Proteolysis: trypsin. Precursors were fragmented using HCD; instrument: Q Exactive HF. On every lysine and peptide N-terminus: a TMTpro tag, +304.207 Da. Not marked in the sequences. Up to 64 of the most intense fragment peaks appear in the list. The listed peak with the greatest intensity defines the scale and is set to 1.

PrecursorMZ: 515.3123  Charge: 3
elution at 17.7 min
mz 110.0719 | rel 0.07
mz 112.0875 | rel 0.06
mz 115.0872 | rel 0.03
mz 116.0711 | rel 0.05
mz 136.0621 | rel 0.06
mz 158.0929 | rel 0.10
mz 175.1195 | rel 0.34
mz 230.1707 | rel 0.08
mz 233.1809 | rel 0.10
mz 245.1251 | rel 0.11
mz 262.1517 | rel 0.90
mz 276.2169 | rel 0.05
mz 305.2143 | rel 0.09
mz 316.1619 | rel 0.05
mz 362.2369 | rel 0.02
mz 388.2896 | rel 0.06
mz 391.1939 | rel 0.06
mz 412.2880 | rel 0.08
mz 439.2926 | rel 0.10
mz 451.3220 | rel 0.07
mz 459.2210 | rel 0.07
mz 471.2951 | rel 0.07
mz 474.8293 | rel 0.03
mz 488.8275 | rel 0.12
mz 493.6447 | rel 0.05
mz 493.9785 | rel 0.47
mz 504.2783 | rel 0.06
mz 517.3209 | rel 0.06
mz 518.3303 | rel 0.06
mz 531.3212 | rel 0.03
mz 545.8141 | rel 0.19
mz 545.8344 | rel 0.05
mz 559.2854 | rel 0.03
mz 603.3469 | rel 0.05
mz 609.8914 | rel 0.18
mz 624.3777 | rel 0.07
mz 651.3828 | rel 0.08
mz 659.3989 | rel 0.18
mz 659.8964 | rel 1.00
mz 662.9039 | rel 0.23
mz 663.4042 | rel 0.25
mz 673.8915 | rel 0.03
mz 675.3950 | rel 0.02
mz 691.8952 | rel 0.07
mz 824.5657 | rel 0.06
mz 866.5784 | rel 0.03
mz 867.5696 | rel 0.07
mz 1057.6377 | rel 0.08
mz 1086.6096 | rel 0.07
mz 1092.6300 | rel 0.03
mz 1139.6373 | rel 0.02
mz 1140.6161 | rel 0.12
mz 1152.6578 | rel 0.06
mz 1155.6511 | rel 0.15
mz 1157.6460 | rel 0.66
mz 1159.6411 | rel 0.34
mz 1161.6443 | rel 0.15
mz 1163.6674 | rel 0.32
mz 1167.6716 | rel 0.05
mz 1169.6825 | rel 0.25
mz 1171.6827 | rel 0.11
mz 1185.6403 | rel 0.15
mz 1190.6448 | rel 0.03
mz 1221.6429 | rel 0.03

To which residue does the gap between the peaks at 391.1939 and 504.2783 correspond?
Gap of 113.0844 observed, consistent with residue mass 113.0841 for leucine or isoleucine (L/I).

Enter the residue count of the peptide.
8 residues.

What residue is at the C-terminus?
Arginine, symbol R.

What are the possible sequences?
GM[+15.9949]KVIESR (confident, 99%)

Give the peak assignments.
y1 (175.1195); y2 (262.1517); y3 (391.1939); y4 (504.2783); y5 (603.3469); y6++ (518.3303); b1 (362.2369); b3++ (471.2951); y1-NH3 (158.0929); y2-NH3 (245.1251); precursor-CH4SO+++ (493.9785); Imm-R-NH3 (112.0875); cleaved tag (305.2143)

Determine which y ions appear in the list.
y1, y2, y3, y4, y5 and y6.

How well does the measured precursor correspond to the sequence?
The deviation from the calculated m/z of 515.3089 is +6.6 ppm.

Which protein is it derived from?
Tropomyosin alpha-1 chain (Tpm1, P58771), residues 126 to 133.

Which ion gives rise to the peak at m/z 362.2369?
The peak at m/z 362.2369 belongs to b1, i.e. the first residue (G), charge 1+.